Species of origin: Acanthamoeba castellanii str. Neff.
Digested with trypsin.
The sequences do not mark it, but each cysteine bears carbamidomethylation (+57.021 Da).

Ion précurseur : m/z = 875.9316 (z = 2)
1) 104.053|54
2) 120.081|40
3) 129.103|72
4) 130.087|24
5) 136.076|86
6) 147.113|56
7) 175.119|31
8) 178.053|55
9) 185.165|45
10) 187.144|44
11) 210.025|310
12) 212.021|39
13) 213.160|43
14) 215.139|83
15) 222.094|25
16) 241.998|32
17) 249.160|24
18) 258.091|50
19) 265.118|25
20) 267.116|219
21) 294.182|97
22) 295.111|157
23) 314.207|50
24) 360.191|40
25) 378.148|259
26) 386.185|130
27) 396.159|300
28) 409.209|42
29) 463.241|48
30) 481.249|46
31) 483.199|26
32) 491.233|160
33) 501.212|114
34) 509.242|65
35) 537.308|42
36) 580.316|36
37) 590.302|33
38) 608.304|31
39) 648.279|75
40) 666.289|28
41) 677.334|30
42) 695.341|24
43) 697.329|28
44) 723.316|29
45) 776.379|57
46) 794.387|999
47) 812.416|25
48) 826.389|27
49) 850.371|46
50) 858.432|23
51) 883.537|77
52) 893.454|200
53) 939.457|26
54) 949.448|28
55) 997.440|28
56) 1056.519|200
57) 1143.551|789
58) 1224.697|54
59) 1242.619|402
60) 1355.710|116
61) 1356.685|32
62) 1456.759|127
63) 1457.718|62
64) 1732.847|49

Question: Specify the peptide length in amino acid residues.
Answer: Its length is 14 residues.

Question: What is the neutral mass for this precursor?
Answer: 1749.849 Da, which is the difference m/z − 1.00728 multiplied by 2.

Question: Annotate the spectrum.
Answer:
* 794.39 = y6+
* 1143.55 = y9+
* 1242.62 = y10+
* 396.16 = b3+
* 378.15 = b3-H2O+
* 267.12 = a2+
* 893.45 = y7+
* 1056.52 = y8+
* 491.23 = b4-H2O+
* 295.11 = b2+
* 386.19 = int. PCK
* 1456.76 = y12+
* 1355.71 = y11+
* 501.21 = int. PCKD
* 294.18 = y2+
* 136.08 = immonium Y
* 215.14 = int. TL
* 648.28 = int. PCKDF
* 129.10 = y1-H2O+
* 509.24 = b4+
* 776.38 = y6-H2O+
* 147.11 = y1+
* 104.05 = immonium M
* 314.21 = int. TLV
* 258.09 = int. PC
* 481.25 = a4+
* 185.17 = int. LV-CO
* 187.14 = int. TL-CO
* 213.16 = int. LV
* 409.21 = y3+
* 537.31 = y4+
* 120.08 = immonium F
* 360.19 = int. YVP
* 590.30 = b5-H2O+
* 677.33 = b6-H2O+
* 697.33 = y5+
* 939.46 = b8-H2O+
* 265.12 = int. YT
* 130.09 = y1-NH3+
* 695.34 = b6+

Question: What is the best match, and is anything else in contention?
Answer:
#1 MYTLVSYVPCKDFK (prob. 99%)

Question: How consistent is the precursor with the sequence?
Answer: The m/z calculates to 875.9308, so the error is +0.9 ppm.